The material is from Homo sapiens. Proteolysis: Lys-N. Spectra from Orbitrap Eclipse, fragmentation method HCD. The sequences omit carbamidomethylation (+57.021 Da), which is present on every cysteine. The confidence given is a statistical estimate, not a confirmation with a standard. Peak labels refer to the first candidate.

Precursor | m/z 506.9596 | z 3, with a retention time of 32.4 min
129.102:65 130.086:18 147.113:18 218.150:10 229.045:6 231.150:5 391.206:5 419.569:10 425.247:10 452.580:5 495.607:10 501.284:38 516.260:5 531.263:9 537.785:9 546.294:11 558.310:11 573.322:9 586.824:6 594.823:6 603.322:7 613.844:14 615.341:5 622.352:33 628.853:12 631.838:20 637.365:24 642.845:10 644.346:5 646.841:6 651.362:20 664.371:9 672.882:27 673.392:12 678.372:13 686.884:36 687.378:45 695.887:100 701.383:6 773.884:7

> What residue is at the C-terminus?
Lysine (K).

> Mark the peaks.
[(129.102, "y1-18"), (130.086, "y1-17"), (147.113, "y1"), (218.150, "y2"), (501.284, "parent-17^3"), (537.785, "b9-17^2"), (546.294, "b9^2"), (586.824, "y10^2"), (594.823, "b10^2"), (613.844, "y11-17^2"), (622.352, "y11^2"), (642.845, "b11-17^2"), (651.362, "b11^2"), (678.372, "b12-17^2"), (686.884, "b12^2"), (687.378, "y12-17^2"), (695.887, "y12^2")]

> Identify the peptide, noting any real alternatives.
#1 KFAGRNFRNPLAK (99%)